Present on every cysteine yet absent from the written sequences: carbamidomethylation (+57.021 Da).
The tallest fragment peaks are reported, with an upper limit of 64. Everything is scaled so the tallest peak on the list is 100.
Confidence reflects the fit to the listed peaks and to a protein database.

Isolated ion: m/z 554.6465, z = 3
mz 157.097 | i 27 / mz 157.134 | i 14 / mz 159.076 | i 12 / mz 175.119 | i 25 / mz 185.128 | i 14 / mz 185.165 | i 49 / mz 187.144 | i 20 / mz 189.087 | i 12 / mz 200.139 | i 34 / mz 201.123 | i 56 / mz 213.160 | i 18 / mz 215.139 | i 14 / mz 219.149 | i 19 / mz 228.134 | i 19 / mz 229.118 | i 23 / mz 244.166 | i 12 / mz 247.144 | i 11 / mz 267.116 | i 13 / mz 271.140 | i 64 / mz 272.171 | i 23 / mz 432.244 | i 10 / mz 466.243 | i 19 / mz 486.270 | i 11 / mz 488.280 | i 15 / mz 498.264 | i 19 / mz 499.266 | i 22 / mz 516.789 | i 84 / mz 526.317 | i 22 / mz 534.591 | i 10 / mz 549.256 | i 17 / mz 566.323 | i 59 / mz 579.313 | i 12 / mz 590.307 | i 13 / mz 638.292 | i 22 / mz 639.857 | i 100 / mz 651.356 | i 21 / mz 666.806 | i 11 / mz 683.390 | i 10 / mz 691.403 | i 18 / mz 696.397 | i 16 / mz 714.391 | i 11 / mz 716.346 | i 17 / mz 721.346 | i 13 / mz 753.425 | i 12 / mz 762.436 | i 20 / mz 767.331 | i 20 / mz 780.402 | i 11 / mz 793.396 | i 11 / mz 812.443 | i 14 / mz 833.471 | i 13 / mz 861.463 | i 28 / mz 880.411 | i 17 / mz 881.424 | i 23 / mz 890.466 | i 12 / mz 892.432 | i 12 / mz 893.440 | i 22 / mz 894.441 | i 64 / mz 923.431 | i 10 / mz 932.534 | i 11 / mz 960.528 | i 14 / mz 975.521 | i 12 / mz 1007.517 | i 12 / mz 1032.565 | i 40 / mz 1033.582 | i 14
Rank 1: GVNIFVGGGVAHGPKPR
Estimated confidence: 99%
Alternative assignments: none
PTMs: none; Backbone bonds with an ion: 10 of 16; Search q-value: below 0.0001; Measured neutral mass: 1660.918 Da
Peaks accounted for:
mz 157.097 | i 27 | ann b2 / mz 157.134 | i 14 | ann n/a / mz 159.076 | i 12 | ann n/a / mz 175.119 | i 25 | ann y1 / mz 185.128 | i 14 | ann n/a / mz 185.165 | i 49 | ann n/a / mz 187.144 | i 20 | ann n/a / mz 189.087 | i 12 | ann n/a / mz 200.139 | i 34 | ann n/a / mz 201.123 | i 56 | ann n/a / mz 213.160 | i 18 | ann n/a / mz 215.139 | i 14 | ann n/a / mz 219.149 | i 19 | ann n/a / mz 228.134 | i 19 | ann GVA internal / mz 229.118 | i 23 | ann n/a / mz 244.166 | i 12 | ann n/a / mz 247.144 | i 11 | ann n/a / mz 267.116 | i 13 | ann n/a / mz 271.140 | i 64 | ann b3 / mz 272.171 | i 23 | ann y2 / mz 432.244 | i 10 | ann n/a / mz 466.243 | i 19 | ann n/a / mz 486.270 | i 11 | ann n/a / mz 488.280 | i 15 | ann y10^2+ / mz 498.264 | i 19 | ann n/a / mz 499.266 | i 22 | ann n/a / mz 516.789 | i 84 | ann y11^2+ / mz 526.317 | i 22 | ann n/a / mz 534.591 | i 10 | ann n/a / mz 549.256 | i 17 | ann n/a / mz 566.323 | i 59 | ann y12^2+ / mz 579.313 | i 12 | ann n/a / mz 590.307 | i 13 | ann n/a / mz 638.292 | i 22 | ann n/a / mz 639.857 | i 100 | ann y13^2+ / mz 651.356 | i 21 | ann n/a / mz 666.806 | i 11 | ann n/a / mz 683.390 | i 10 | ann n/a / mz 691.403 | i 18 | ann y6 / mz 696.397 | i 16 | ann y14^2+ / mz 714.391 | i 11 | ann n/a / mz 716.346 | i 17 | ann n/a / mz 721.346 | i 13 | ann n/a / mz 753.425 | i 12 | ann y15^2+ / mz 762.436 | i 20 | ann y7 / mz 767.331 | i 20 | ann n/a / mz 780.402 | i 11 | ann n/a / mz 793.396 | i 11 | ann n/a / mz 812.443 | i 14 | ann n/a / mz 833.471 | i 13 | ann n/a / mz 861.463 | i 28 | ann n/a / mz 880.411 | i 17 | ann n/a / mz 881.424 | i 23 | ann n/a / mz 890.466 | i 12 | ann n/a / mz 892.432 | i 12 | ann n/a / mz 893.440 | i 22 | ann n/a / mz 894.441 | i 64 | ann n/a / mz 923.431 | i 10 | ann n/a / mz 932.534 | i 11 | ann n/a / mz 960.528 | i 14 | ann n/a / mz 975.521 | i 12 | ann n/a / mz 1007.517 | i 12 | ann n/a / mz 1032.565 | i 40 | ann y11 / mz 1033.582 | i 14 | ann n/a

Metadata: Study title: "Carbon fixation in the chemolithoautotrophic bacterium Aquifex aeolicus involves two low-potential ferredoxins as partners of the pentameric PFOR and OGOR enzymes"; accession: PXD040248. The biological material was derived from Aquifex aeolicus. Digestion protease: trypsin. Mass spectrometer: Q Exactive. Fragmentation method: HCD.